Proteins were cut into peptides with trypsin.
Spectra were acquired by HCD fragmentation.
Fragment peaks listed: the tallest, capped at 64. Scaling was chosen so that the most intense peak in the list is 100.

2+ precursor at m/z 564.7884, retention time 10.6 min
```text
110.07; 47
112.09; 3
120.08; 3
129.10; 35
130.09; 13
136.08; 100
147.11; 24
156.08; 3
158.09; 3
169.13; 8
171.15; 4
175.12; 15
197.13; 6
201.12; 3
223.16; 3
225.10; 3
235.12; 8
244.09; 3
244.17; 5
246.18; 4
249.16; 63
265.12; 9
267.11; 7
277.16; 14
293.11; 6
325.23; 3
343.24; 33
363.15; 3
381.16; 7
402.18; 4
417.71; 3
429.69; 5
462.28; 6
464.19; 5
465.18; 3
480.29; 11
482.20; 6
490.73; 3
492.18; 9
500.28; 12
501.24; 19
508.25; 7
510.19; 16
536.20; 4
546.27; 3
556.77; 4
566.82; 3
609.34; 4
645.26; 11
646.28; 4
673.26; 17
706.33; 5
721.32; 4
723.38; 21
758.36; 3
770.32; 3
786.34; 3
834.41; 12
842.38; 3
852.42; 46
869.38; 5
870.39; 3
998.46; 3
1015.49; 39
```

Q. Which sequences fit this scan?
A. LYENEHPVK (confidence 99%)

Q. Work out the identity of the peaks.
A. 110.07 [imm. H]; 129.10 [y1-H2O]; 130.09 [y1-NH3]; 136.08 [imm. Y]; 147.11 [y1]; 169.13 [internal PV-CO]; 197.13 [internal PV]; 235.12 [internal HP]; 244.09 [internal EN]; 246.18 [y2]; 249.16 [a2]; 265.12 [internal YE-CO]; 267.11 [internal EH]; 277.16 [b2]; 293.11 [internal YE]; 325.23 [y3-H2O]; 343.24 [y3]; 363.15 [internal NEH-H2O]; 381.16 [internal NEH]; 417.71 [y7-H2O^2+]; 462.28 [y4-H2O]; 480.29 [y4]; 508.25 [y8^2+]; 510.19 [internal ENEH]; 536.20 [internal YENE]; 609.34 [y5]; 723.38 [y6]; 786.34 [b6]; 834.41 [y7-H2O]; 852.42 [y7]; 998.46 [y8-NH3]; 1015.49 [y8]

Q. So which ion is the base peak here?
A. The m/z 136.08 peak is imm. Y, meaning the immonium ion of tyrosine.

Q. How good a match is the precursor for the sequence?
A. The theoretical m/z is 564.7878, which gives an error of +1.0 ppm.

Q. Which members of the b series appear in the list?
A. b2 and b6.